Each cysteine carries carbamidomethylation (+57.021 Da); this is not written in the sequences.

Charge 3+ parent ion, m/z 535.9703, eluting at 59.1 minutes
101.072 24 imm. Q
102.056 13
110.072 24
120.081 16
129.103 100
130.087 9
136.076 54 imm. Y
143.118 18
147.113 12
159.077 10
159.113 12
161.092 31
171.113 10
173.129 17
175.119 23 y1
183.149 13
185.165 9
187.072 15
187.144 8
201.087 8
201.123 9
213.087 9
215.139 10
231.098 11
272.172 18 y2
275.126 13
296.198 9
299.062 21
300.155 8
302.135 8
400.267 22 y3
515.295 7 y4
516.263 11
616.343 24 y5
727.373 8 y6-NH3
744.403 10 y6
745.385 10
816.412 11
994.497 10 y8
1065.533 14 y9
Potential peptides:
1) KVLTVASYQTDKPR (confidence 99%)
Theoretical neutral mass: 1604.8886 Da
Matched intensity: 32%
Bonds covered: 8 of 13
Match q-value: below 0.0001
Organism: Bordetella bronchiseptica
Stretches of unproven order: K1-V5, S7-Y8

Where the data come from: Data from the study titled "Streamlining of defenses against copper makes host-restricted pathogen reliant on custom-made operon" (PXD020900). This sample is of Bordetella bronchiseptica origin. Experimental condition: material: cells; medium: Stainer-Scholte medium. Proteins were proteolysed with trypsin. Analysis was carried out on Q Exactive.